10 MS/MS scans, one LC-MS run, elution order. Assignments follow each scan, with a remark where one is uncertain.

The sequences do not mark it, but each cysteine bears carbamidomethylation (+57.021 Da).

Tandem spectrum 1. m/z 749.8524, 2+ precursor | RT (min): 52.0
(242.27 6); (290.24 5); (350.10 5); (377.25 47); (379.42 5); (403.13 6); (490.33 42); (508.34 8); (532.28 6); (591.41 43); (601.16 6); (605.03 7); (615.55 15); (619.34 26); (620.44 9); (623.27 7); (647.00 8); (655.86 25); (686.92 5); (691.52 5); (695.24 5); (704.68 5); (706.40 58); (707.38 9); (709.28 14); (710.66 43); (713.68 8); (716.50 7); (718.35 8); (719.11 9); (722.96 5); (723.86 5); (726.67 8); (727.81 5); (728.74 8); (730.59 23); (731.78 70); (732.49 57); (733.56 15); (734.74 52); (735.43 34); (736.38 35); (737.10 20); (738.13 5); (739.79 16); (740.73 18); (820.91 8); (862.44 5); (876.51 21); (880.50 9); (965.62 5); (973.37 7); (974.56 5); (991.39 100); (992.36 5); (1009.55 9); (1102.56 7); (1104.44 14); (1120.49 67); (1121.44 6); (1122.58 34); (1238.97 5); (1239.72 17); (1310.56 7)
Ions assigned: no assignments
Proposed peptide: no peptide assigned

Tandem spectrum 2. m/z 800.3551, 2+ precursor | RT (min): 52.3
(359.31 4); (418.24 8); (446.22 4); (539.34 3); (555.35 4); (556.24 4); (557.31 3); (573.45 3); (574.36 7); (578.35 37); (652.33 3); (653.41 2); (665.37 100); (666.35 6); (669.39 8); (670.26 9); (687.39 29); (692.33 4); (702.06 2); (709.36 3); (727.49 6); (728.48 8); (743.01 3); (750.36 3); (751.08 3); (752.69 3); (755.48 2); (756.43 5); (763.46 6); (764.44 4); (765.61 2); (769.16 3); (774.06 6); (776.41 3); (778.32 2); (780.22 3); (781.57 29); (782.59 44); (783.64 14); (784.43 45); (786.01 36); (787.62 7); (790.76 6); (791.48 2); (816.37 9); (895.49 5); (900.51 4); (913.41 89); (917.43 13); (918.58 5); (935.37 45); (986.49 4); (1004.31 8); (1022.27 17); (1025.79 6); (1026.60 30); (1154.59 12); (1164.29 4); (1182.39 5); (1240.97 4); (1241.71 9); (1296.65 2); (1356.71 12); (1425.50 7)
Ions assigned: 359.31 b3, 418.24 a4, 446.22 b4, 556.24 b5-H2O, 574.36 b5, 669.39 b6-H2O, 670.26 b6-NH3, 687.39 b6, 743.01 y12++, 784.43 y6, 791.48 precursor-H2O++, 816.37 b7, 895.49 y7-H2O, 913.41 y7, 1026.60 y8, 1154.59 y9, 1241.71 y10, 1356.71 y11
Proposed peptide: DQDSQIELSCNER[+6.0201] - confident, 99%
Share of listed intensity explained: 37%
Bonds covered: 7 of 12
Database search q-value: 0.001

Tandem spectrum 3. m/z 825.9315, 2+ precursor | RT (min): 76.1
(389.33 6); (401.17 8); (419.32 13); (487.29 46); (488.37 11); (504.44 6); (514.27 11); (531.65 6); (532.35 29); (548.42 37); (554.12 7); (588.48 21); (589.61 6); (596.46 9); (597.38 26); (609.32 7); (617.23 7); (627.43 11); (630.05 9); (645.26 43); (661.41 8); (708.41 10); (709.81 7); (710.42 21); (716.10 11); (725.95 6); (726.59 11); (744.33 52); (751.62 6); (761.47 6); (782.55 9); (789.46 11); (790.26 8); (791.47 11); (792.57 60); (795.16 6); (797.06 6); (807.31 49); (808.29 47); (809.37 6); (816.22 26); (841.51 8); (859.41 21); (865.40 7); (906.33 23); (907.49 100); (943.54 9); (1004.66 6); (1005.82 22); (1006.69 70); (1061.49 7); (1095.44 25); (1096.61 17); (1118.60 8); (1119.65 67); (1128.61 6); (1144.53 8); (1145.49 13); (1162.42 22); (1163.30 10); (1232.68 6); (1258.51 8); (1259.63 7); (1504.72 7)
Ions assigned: 401.17 b4-H2O, 419.32 b4, 514.27 b5-H2O, 532.35 b5, 627.43 b6-H2O, 645.26 b6, 744.33 b7, 792.57 y7, 841.51 b8-H2O, 859.41 b8, 907.49 y8, 1006.69 y9, 1119.65 y10, 1128.61 b11, 1232.68 y11
Proposed peptide: DTSDIIVDPTAEQLK[+6.0201] - fairly confident, 90%
Share of listed intensity explained: 43%
Bonds covered: 6 of 14
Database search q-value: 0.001

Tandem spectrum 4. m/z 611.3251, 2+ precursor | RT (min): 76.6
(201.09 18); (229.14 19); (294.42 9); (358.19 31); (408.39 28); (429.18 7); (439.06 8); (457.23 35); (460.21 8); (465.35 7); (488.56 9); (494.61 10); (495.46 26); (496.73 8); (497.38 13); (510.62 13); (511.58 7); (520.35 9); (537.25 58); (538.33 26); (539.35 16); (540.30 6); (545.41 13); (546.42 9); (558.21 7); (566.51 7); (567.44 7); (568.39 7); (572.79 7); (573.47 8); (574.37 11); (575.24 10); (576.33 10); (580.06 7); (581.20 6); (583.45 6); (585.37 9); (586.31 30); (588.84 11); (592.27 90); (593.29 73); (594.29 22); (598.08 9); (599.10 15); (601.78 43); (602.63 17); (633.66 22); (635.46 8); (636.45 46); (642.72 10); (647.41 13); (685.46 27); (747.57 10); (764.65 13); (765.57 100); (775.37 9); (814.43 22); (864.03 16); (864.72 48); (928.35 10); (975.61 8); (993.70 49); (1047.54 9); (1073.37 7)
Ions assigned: 201.09 a2, 229.14 b2, 294.42 y2, 358.19 b3, 408.39 y3, 429.18 a4, 457.23 b4, 497.38 y8++, 520.35 y4-NH3, 537.25 y4, 538.33 y4 M+1, 558.21 a5, 568.39 b5-H2O, 586.31 b5, 636.45 y5, 685.46 b6, 765.57 y6, 814.43 b7, 864.72 y7, 928.35 b8, 975.61 y8-H2O, 993.70 y8
Proposed peptide: DIEVEVENLR[+6.0201] - confident, 99%
Share of listed intensity explained: 49%
Bonds covered: 7 of 9
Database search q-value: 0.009

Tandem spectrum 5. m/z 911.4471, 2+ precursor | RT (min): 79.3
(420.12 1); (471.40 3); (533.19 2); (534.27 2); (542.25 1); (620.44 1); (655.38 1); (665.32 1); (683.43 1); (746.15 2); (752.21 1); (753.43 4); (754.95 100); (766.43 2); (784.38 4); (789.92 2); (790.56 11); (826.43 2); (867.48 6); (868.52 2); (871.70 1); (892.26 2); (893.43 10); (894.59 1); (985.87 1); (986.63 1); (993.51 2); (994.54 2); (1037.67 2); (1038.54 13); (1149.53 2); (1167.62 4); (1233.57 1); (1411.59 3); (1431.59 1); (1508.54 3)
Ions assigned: 471.40 y8++, 746.15 y13-H2O++, 754.95 y13++, 784.38 b7, 790.56 y14++, 826.43 y7, 1038.54 y9, 1167.62 y10, 1411.59 y12, 1508.54 y13
Proposed peptide: EIAPPFEPDSLTQDEK[+6.0201] - fairly confident, 90%
Share of listed intensity explained: 73%
Bonds covered: 7 of 15
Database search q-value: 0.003

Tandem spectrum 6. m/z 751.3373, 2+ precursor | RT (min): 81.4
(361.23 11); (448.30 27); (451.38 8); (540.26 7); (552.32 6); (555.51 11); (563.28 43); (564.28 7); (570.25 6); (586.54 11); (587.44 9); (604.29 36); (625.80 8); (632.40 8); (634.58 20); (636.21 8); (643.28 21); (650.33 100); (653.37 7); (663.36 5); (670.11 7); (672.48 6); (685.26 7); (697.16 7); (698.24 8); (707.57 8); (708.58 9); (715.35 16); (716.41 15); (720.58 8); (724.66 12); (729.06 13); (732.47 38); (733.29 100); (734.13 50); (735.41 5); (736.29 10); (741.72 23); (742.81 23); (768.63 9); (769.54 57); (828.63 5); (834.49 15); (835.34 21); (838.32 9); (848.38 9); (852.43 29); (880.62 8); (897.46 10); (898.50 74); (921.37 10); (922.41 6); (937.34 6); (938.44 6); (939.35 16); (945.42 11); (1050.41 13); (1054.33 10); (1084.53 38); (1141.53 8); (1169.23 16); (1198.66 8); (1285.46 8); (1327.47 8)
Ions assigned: 552.32 y4-NH3, 604.29 b5, 643.28 y10++, 715.35 b6-H2O, 733.29 b6, 734.13 b6 M+1, 769.54 y6, 898.50 y7, 1084.53 y8, 1198.66 y9
Proposed peptide: DTSNWELSDSWR[+6.0201] - fairly confident, 85%
Share of listed intensity explained: 36%
Bonds covered: 5 of 11
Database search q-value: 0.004

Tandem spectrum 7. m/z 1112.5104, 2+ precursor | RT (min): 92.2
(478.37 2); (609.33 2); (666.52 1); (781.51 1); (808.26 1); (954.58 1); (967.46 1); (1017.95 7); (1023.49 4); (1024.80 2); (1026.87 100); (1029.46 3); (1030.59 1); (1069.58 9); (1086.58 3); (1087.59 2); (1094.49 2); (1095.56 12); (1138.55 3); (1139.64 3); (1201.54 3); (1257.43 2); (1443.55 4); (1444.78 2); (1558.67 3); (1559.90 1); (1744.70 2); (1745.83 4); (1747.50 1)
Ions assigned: 967.46 b9, 1026.87 y18++, 1029.46 y9, 1030.59 y9 M+1, 1257.43 y11, 1443.55 y12, 1558.67 y13, 1744.70 y15
Proposed peptide: GDPPIGEDWLDSQSNESPFK[+6.0201] - fairly confident, 90%
Share of listed intensity explained: 64%
Bonds covered: 6 of 19
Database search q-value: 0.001

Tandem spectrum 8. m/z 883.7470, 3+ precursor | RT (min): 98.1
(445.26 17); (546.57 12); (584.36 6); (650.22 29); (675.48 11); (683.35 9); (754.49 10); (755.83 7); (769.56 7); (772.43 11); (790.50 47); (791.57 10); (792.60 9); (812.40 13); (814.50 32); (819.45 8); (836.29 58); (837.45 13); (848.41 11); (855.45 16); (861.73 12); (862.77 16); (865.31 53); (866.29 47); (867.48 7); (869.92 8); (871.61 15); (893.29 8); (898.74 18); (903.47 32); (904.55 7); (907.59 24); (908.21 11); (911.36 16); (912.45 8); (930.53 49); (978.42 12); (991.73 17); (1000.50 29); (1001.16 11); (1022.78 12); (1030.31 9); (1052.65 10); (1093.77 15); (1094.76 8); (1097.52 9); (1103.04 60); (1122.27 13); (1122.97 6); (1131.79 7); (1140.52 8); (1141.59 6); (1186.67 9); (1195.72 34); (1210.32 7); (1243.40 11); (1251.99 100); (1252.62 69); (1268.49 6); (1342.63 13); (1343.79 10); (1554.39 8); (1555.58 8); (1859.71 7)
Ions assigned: 650.22 b5, 814.50 b14++, 836.29 b6, 837.45 b6 M+1, 865.31 a7, 869.92 y16-H2O++, 893.29 b7, 907.59 y17++, 1000.50 y18++, 1022.78 y9, 1093.77 y10, 1094.76 y10 M+1
Proposed peptide: CQDFVWGPDSNSYALIDETGQIK[+6.0201] - fairly confident, 85%
Share of listed intensity explained: 24%
Bonds covered: 5 of 22
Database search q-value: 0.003

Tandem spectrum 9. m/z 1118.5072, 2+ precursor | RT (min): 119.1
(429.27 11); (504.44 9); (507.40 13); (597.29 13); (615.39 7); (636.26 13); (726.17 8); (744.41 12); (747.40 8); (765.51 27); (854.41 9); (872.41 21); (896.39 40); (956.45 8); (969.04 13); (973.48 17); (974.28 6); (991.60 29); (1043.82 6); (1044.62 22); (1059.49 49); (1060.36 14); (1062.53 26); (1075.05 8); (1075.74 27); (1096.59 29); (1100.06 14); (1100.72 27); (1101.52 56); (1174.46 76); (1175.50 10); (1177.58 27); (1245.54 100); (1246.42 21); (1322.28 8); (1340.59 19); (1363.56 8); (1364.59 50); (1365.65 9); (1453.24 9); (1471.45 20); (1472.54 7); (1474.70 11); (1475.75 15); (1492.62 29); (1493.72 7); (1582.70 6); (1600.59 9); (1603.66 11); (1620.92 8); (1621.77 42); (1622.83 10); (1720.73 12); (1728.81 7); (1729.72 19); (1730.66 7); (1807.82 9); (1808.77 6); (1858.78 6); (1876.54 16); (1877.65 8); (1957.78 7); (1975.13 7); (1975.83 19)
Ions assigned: 429.27 b4, 597.29 b6-H2O, 615.39 b6, 726.17 b7-H2O, 744.41 b7, 854.41 b8-H2O, 872.41 b8, 969.04 y16++, 1075.05 y18++, 1364.59 y11, 1365.65 y11 M+1, 1474.70 y12-H2O, 1475.75 y12-NH3, 1492.62 y12, 1493.72 y12 M+1, 1603.66 y13-H2O, 1621.77 y13, 1622.83 y13 M+1, 1720.73 y14, 1807.82 y15, 1808.77 y15 M+1
Proposed peptide: SPDESVEQLADYMEEFVNK[+6.0201] - fairly confident, 90%
Share of listed intensity explained: 27%
Bonds covered: 7 of 18
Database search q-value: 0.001

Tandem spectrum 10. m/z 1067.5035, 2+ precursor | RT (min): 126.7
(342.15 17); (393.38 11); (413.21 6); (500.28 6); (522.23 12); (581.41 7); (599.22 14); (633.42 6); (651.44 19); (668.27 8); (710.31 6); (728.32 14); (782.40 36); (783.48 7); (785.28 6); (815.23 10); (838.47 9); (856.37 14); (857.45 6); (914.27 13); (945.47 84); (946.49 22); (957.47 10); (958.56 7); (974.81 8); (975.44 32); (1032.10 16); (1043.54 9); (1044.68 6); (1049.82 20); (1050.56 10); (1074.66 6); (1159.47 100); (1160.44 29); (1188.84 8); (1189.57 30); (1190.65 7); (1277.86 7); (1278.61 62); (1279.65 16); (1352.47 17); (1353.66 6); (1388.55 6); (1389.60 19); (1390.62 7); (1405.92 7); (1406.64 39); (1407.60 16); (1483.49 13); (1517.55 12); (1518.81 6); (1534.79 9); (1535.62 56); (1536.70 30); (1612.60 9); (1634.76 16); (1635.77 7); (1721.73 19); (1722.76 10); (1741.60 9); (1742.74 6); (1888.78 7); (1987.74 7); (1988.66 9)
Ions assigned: 413.21 b4, 500.28 b5, 581.41 b6-H2O, 599.22 b6, 710.31 b7-H2O, 728.32 b7, 856.37 b8, 857.45 b8 M+1, 1032.10 y17++, 1050.56 b10-H2O, 1278.61 y10, 1279.65 y10 M+1, 1388.55 y11-H2O, 1389.60 y11-NH3, 1390.62 y11-NH3 M+1, 1406.64 y11, 1407.60 y11 M+1, 1518.81 y12-NH3, 1535.62 y12, 1536.70 y12 M+1, 1634.76 y13, 1635.77 y13 M+1, 1721.73 y14, 1722.76 y14 M+1
Proposed peptide: APDESVEQLVDYMEEFVK[+6.0201] - fairly confident, 90%
Share of listed intensity explained: 39%
Bonds covered: 6 of 17
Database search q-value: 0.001

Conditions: The sample is from Saccharomyces cerevisiae. Recorded for this sample: run type: fraction series; material: daughter cells; time: one synchronized cell cycle from virgin G1 cells; fraction: 1. Digestion was done with trypsin. Instrument of acquisition: LTQ Orbitrap. Fragments were measured at unit resolution, so match them within 0.5 m/z.